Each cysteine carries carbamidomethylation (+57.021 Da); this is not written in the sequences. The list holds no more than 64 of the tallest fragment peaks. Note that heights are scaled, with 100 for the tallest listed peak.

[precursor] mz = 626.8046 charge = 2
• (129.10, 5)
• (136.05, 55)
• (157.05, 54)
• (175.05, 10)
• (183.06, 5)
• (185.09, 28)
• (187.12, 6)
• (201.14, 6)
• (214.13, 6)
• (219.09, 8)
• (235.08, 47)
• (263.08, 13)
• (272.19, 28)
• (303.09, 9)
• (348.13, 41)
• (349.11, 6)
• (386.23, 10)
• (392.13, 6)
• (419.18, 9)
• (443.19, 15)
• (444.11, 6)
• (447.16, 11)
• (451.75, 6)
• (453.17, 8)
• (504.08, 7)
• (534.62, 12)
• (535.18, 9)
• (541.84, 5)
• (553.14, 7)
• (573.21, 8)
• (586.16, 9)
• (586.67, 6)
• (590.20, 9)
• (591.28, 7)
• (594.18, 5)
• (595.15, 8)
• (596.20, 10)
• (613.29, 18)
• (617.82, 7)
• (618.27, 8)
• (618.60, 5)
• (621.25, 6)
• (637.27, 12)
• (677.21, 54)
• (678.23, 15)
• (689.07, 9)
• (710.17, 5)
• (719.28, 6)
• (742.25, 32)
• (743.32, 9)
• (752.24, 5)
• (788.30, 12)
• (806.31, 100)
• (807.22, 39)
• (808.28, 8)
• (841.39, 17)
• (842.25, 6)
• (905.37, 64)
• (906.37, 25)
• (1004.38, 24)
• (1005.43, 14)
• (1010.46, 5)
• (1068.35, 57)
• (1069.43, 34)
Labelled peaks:
- 175.05: y1
- 272.19: y2
- 386.23: y3
- 443.19: y4
- 590.20: y5
- 677.21: y6
- 806.31: y7
- 905.37: y8
- 453.17: y8^2+
- 1068.35: y9
- 534.62: y9^2+
- 185.09: b2
- 348.13: b3
- 447.16: b4
- 573.21: y5-17
- 788.30: y7-18
- 157.05: a2
- 419.18: a4
- 617.82: precursor-18^2+
- 136.05: Imm-Y
- 444.11: y4 isotope
- 678.23: y6 isotope
- 807.22: y7 isotope
- 906.37: y8 isotope
- 1069.43: y9 isotope
ID: AIYVESM[+15.9949]GNPR [confident]
Elemental formula: C53H85N15O18S
Calculated mass: 1251.5918 Da
Explained intensity: 65%
Bond coverage: 9 of 10
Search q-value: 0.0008
Neutral mass: 1251.595 Da

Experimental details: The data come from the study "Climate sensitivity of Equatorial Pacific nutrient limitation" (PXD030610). Peptides were produced with trypsin as the protease. Instrument | Orbitrap Fusion. MS2 resolution: low (0.5 m/z tolerance).